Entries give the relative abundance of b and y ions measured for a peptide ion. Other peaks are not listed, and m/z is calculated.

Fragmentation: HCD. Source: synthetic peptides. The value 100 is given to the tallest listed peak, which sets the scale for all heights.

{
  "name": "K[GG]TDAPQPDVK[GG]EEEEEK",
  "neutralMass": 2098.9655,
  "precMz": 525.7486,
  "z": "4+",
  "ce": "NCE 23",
  "m_z": [314.158, 378.188, 449.209, 459.220, 517.735, 524.246, 530.257, 534.241, 567.270, 624.783, 627.310, 663.283, 673.310, 737.339, 755.368, 785.865, 792.326],
  "y": [5, 13, 7, 3, 1, 7, 26, 1, 2, 2, 8, 2, 100, 1, 5, 4, 2],
  "assignment": ["b5(2+)", "b6(2+)", "y10(3+)", "b3", "y7(2+)", "y12(3+)", "b4", "y4", "y8(2+)", "y9(2+)", "b5", "y5", "y10(2+)", "y11(2+)", "b6", "y12(2+)", "y6"]
}

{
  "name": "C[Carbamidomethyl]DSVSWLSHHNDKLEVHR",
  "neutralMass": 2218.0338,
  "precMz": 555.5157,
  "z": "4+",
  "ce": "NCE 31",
  "m_z": [175.119, 261.161, 276.065, 312.178, 327.190, 363.097, 383.204, 391.238, 411.246, 428.890, 448.751, 457.901, 495.595, 505.773, 522.897, 540.289, 557.622, 560.591, 574.302, 586.633, 619.655, 642.831, 648.666, 653.373, 686.347, 719.794, 742.889, 781.468, 835.929, 879.445, 896.495, 928.979, 1010.538, 1147.597],
  "y": [22, 1, 33, 7, 8, 15, 2, 10, 18, 8, 4, 8, 16, 9, 6, 39, 18, 2, 37, 100, 17, 23, 44, 23, 72, 2, 51, 8, 21, 63, 3, 5, 7, 6],
  "assignment": ["y1", "y6(3+)", "b2", "y2", "y5(2+)", "b3", "y9(3+)", "y6(2+)", "y3", "y10(3+)", "y7(2+)", "y11(3+)", "y12(3+)", "y8(2+)", "b13(3+)", "y4", "y13(3+)", "b14(3+)", "y9(2+)", "y14(3+)", "y15(3+)", "y10(2+)", "y16(3+)", "y5", "y11(2+)", "b12(2+)", "y12(2+)", "y6", "y13(2+)", "y14(2+)", "y7", "y15(2+)", "y8", "y9"]
}

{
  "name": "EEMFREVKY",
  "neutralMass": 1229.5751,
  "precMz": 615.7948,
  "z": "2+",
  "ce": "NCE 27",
  "m_z": [182.081, 259.092, 310.176, 390.133, 409.245, 486.752, 525.258, 537.201, 551.273, 693.302, 694.388, 822.345, 841.457, 921.413, 972.497, 1049.508, 1101.540],
  "y": [19, 31, 42, 6, 16, 17, 22, 1, 13, 5, 7, 37, 19, 100, 31, 23, 2],
  "assignment": ["y1", "b2", "y2", "b3", "y3", "y7(2+)", "b8(2+)", "b4", "y8(2+)", "b5", "y5", "b6", "y6", "b7", "y7", "b8", "y8"]
}

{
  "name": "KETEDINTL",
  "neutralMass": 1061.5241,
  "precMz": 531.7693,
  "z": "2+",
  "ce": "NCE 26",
  "m_z": [132.102, 233.150, 258.145, 302.135, 347.193, 358.677, 359.193, 415.698, 466.222, 488.235, 603.262, 716.346, 830.389, 931.437],
  "y": [36, 61, 4, 2, 9, 4, 6, 9, 45, 11, 51, 72, 100, 51],
  "assignment": ["y1", "y2", "b2", "b5(2+)", "y3", "b6(2+)", "b3", "b7(2+)", "b8(2+)", "b4", "b5", "b6", "b7", "b8"]
}